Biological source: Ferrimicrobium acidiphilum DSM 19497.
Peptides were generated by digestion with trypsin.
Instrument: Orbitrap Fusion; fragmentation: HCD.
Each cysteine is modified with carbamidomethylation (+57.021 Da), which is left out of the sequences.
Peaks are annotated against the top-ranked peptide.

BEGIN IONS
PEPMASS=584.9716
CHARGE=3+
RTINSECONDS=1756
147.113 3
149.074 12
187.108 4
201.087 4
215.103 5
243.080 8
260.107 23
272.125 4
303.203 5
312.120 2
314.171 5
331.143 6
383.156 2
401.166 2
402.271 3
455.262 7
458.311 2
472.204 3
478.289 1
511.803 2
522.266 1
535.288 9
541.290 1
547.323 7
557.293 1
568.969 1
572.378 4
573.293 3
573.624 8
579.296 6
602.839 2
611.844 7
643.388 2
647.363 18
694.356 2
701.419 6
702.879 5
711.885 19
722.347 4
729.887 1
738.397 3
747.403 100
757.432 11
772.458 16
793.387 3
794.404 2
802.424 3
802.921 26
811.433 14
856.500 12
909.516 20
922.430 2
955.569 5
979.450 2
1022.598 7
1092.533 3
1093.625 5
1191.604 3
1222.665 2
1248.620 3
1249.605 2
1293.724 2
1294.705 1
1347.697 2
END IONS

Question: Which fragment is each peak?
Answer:
147.113: y1
303.203: y3
402.271: y4
572.378: y6
701.419: y7
772.458: y8
909.516: y9
455.262: y9^2
1022.598: y10
511.803: y10^2
547.323: y11^2
611.844: y12^2
1293.724: y13
647.363: y13^2
711.885: y14^2
747.403: y15^2
811.433: y16^2
541.290: y16^3
260.107: b2
331.143: b3
602.839: y12-18^2
702.879: y14-18^2
738.397: y15-18^2
802.424: y16-18^2
802.921: y16-17^2
243.080: b2-17
579.296: p-17^3
201.087: internal AE
272.125: internal AEA
314.171: internal EAL
401.166: internal AEAE

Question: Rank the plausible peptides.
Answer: MQAEAEALHAEGIVGVK 0.99